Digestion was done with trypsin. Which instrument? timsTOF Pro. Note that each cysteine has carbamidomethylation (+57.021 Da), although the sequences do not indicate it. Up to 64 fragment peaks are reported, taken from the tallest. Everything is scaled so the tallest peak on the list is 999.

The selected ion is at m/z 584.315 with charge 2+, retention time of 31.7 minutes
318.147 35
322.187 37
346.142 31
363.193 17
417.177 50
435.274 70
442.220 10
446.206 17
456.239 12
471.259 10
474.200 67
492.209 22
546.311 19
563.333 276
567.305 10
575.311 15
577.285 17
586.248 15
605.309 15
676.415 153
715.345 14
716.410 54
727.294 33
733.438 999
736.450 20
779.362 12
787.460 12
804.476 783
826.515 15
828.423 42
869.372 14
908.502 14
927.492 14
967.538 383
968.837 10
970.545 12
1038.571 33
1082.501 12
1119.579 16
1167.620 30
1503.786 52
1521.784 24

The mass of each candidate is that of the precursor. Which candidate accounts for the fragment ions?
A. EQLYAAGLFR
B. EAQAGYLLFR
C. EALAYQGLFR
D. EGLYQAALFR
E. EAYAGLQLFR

E, i.e. EAYAGLQLFR. Number of matched b and y ions: 4 for A, 4 for B, 4 for C, 3 for D and 9 for E.

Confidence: 99%
Peaks accounted for:
ion	m/z
y2	322.19
y3	435.27
y4	563.33
y5	676.42
y6	733.44
y7	804.48
y8	967.54
y9	1038.57
b5	492.21
y4-NH3	546.31
y6-NH3	716.41
b3-H2O	346.14
b4-H2O	417.18
b5-H2O	474.20
b7-H2O	715.35
b8-H2O	828.42
p-H2O++	575.31
p	1167.62